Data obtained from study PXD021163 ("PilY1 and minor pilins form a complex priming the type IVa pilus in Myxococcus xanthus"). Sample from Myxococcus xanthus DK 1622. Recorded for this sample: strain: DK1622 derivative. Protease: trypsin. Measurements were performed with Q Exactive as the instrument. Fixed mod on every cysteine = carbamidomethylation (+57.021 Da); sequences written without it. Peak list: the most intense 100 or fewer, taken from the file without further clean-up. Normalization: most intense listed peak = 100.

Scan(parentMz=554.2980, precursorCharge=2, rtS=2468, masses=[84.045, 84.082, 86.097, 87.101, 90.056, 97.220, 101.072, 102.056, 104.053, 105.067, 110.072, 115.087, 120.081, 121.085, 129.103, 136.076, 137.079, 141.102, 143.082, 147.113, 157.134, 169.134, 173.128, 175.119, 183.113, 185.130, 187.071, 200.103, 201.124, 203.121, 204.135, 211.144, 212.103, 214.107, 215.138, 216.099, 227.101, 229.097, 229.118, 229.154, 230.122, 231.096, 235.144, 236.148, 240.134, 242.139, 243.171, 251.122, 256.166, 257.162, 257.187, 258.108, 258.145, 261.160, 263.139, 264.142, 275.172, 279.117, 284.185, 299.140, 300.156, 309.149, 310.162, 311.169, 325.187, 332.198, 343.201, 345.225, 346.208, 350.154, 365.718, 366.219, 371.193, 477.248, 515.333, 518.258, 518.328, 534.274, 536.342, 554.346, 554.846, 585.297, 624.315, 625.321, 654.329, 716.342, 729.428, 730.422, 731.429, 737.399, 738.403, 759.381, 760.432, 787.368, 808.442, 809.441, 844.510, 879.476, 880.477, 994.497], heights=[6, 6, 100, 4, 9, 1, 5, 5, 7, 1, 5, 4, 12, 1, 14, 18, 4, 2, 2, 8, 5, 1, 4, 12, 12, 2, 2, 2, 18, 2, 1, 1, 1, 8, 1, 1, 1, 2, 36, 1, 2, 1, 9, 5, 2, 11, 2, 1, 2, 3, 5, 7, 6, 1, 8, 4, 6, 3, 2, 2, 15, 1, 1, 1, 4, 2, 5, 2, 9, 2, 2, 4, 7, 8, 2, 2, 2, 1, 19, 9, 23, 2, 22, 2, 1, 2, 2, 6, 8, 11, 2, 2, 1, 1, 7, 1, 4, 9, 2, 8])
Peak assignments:
- imm(Q-NH3), 84.05
- imm(K-NH3), 84.08
- imm(L/I), 86.10
- imm(L/I) isotope, 87.10
- imm(Q), 101.07
- imm(M), 104.05
- AA-CO internal, 115.09
- imm(F), 120.08
- imm(F) isotope, 121.09
- y1-H2O+, 129.10
- AA internal, 143.08
- y1+, 147.11
- AI-CO internal, 157.13
- AI internal, 185.13
- DA internal, 187.07
- AQ internal, 200.10
- a2+, 201.12
- b2+, 229.12
- b2+ isotope, 230.12
- FM-CO internal, 251.12
- AAI internal, 256.17
- y2-H2O+, 257.16
- DAA internal, 258.11
- y2-NH3+, 258.15
- IF internal, 261.16
- y2+, 275.17
- FM internal, 279.12
- b3+, 300.16
- AIF internal, 332.20
- y3+, 346.21
- FMA internal, 350.15
- b4+, 371.19
- y4+, 477.25
- y5+, 624.32
- y5+ isotope, 625.32
- y6+, 737.40
- y6+ isotope, 738.40
- y7+, 808.44
- y7+ isotope, 809.44
- y8+, 879.48
- y8+ isotope, 880.48
- y9+, 994.50
Proposed sequence: LDAAIFMAQK (very high, 99%)
Modified residues: none | Calculated monoisotopic mass: 1106.5794 Da | Mass error: +1.8 ppm | Intensity explained: 60% | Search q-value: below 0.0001 | Precursor neutral mass: 1106.581 Da